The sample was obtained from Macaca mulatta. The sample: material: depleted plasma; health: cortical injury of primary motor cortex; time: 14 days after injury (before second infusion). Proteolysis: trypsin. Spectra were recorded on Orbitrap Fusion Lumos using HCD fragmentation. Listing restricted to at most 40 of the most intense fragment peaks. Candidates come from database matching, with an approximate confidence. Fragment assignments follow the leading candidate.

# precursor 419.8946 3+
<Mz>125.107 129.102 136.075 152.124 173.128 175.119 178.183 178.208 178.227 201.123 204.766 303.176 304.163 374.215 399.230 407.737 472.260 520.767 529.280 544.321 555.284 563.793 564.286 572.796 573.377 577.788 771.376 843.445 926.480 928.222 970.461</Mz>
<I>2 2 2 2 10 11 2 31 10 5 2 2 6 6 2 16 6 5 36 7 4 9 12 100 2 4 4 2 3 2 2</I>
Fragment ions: y1 (175.119); y2 (303.176); y3 (374.215); y5 (544.321); y7++ (407.737); y8++ (472.260); y9++ (529.280); y10++ (572.796); b2 (201.123); b7 (771.376); y8-NH3 (926.480); y9-NH3++ (520.767); y10-H2O++ (563.793); y10-NH3++ (564.286); a2 (173.128)
Candidates, best first: {"LSNENRGIAQR": "99%"}
PTMs: none | Formula: C50H88N20O18 | Calculated monoisotopic mass: 1256.6585 Da | Precursor error: +2.7 ppm | Backbone bonds with an ion: 9 of 10 | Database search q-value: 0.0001 | Measured neutral mass: 1256.662 Da | Order taken from the database: N5-R6